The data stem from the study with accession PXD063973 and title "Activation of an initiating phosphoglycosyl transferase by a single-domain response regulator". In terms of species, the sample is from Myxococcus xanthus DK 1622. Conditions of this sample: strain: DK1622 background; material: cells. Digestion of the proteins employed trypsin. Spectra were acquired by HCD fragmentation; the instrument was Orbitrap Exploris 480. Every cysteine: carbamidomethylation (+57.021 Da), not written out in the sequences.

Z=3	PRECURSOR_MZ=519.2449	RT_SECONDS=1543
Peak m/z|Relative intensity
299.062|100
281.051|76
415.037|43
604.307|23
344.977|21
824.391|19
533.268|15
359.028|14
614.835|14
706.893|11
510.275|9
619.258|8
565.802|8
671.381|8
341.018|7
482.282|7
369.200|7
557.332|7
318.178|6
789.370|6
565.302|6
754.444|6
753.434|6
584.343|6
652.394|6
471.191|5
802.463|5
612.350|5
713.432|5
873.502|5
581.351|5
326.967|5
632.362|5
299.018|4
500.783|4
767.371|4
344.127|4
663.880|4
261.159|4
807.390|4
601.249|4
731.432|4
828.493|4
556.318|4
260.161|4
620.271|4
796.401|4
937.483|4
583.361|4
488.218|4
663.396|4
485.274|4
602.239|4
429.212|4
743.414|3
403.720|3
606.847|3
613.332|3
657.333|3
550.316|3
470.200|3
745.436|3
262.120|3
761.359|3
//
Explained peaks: y7 = 604.307 | y9 = 824.391 | y6 = 533.268 | b5 = 619.258 | y4 = 318.178 | b7 = 789.370 | b4-17 = 471.191 | y8 = 767.371 | y3 = 261.159 | b5-18 = 601.249 | y10 = 937.483 | b4 = 488.218 | b5-17 = 602.239 | y5-17 = 429.212 | b4-18 = 470.200
Putative peptide: QFPDMIGYASQGGGK
Assignment confidence: near certain, 99%
Close rivals: -
PTMs: none
Chemical formula: C68H102N18O22S
Backbone bonds with an ion: 8 of 14
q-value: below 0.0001
Taxon: Myxococcus xanthus
Precursor neutral mass: 1554.713 Da